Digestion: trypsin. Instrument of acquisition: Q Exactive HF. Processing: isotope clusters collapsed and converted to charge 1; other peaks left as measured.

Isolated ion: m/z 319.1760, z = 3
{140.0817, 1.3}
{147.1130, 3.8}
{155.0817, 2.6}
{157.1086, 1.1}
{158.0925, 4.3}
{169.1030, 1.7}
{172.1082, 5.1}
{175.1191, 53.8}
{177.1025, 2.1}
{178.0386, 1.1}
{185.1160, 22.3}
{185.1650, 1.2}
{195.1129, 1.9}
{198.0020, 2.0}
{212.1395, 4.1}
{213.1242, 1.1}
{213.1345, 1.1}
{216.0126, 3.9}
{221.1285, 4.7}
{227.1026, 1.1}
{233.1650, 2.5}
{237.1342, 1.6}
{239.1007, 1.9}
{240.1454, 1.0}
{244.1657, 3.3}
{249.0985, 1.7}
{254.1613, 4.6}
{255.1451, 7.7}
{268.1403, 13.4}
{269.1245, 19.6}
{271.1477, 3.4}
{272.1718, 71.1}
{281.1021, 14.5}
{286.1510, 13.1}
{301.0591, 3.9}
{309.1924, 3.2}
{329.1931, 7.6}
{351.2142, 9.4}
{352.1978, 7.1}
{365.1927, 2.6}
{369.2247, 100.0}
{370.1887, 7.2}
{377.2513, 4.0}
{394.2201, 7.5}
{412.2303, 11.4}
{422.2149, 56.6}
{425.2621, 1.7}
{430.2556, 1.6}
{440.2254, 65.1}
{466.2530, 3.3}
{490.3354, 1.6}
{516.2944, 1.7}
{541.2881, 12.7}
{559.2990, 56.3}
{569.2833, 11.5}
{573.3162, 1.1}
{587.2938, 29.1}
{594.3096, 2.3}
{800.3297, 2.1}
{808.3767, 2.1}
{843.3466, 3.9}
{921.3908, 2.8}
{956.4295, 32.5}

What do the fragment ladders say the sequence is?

The precursor ion (m/z 319.1760, charge 3+) has a neutral mass of 954.506 Da.

y ions read from the C-terminal end; the starting point is water plus a proton (19.018):
y1 175.1191: +156.1013 = R
y2 272.1718: +97.0527 = P
y3 369.2247: +97.0529 = P
y4 516.2944: +147.0697 = F
y5 573.3162: +57.0218 = G
From the last y ion to the whole peptide (MH+): 382.20 = a stretch that the mass alone does not identify

b series read N-terminus first; origin at a proton (1.007):
b2 286.1510: +285.1437 = maybe E + R, or V + W; order not shown
b4 440.2254: +154.0744 = maybe G + P; order not shown
b5 587.2938: +147.0684 = F
The last b ion falls 350.21 short of MH+ minus water, which corresponds to a stretch that the mass alone does not identify

Across the two ladders, b 286.1510 to the complement of y 573.3162: 97.05 = P

These singly charged ions give only part of the sequence: {285.1437}PGFPPR.

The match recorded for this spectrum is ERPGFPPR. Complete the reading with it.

285.1437 Da is ER, whose residues add up to 285.144.
Whole peptide: calculated 954.504 Da, measured 954.506.

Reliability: 99%
Fragment annotation: 155.0817 (internal-PG); 157.1086 (y1-H2O); 158.0925 (y1-NH3); 175.1191 (y1); 185.1160 (y3++); 195.1129 (internal-PP); 254.1613 (y2-H2O); 255.1451 (y2-NH3); 268.1403 (b2-H2O); 269.1245 (b2-NH3); 272.1718 (y2); 286.1510 (b2); 351.2142 (y3-H2O); 352.1978 (y3-NH3); 365.1927 (b3-H2O); 369.2247 (y3); 412.2303 (a4); 422.2149 (b4-H2O); 440.2254 (b4); 516.2944 (y4); 559.2990 (a5); 569.2833 (b5-H2O); 573.3162 (y5); 587.2938 (b5)